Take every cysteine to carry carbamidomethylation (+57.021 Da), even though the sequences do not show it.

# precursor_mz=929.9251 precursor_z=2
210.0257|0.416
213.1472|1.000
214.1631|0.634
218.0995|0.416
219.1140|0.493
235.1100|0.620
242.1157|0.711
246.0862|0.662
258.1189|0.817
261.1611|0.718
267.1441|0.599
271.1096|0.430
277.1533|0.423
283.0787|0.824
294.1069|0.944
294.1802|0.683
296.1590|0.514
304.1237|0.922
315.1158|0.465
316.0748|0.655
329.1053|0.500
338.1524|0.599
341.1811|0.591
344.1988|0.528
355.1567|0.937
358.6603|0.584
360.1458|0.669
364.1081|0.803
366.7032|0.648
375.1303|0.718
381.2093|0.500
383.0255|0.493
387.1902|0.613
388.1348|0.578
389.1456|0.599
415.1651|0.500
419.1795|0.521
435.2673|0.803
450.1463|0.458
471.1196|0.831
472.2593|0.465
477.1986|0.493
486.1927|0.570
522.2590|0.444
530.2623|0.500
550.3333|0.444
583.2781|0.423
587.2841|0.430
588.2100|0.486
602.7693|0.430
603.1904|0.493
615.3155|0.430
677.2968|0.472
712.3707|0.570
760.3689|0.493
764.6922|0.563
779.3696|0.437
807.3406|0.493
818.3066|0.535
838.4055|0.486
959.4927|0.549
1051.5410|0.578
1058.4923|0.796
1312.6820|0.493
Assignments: a2 = 218.0995, b2 = 246.0862, y3 = 435.2673, y5 = 712.3707, y8 = 1051.5410, y10 = 1312.6820
First choice: NMADDFNPLENYFIR - 0.90
Mods: none | Explained intensity: 9% | Bonds covered: 5 of 14 | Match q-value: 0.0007 | Source protein: Protein SLF1 (SLF1, Q12034) | Location: 358-372 | Neutral mass: 1857.836 Da

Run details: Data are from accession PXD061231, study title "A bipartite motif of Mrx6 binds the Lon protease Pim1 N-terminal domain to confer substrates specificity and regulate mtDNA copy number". The biological source of the sample is Saccharomyces cerevisiae. Proteins were digested with trypsin. The measurements were made on impact II. Peaks come from MaxQuant's processed lists, in which most multiply charged fragments are given as 1+.